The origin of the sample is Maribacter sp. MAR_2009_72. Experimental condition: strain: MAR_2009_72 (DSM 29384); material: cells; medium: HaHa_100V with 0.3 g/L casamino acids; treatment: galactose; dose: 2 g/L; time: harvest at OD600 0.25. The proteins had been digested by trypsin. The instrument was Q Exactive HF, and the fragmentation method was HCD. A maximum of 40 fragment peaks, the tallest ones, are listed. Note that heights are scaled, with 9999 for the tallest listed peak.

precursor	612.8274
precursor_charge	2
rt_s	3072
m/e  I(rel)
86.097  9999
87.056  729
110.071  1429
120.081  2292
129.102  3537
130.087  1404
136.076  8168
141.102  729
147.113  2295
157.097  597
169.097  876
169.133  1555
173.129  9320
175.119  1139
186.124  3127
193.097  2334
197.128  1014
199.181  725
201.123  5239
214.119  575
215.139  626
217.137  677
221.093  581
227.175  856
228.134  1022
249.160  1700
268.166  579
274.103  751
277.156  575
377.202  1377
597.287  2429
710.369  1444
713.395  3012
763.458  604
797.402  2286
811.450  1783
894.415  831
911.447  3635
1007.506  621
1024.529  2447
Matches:
- SLLNSLGYTEK [0.99]
Modified residues: none; Calculated monoisotopic mass: 1223.6398 Da; Error: +0.4 ppm; Matched intensity: 72%; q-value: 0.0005; Measured neutral mass: 1223.640 Da; Order taken from the database: S1-L2, G7-Y8, T9-E10
Ion assignments:
L/I immonium	86.097
a2	173.129
Y immonium	136.076
b2	201.123
y8	911.447
y1-H2O	129.102
y9	1024.529
y5	597.287
GY-CO internal	193.097
y1	147.113
y7	797.402
y6	710.369
y1-NH3	130.087
y3	377.202
LN internal	228.134
LL internal	227.175
y8-NH3	894.415
N immonium	87.056
LL-CO internal	199.181
y9-NH3	1007.506
GY internal	221.093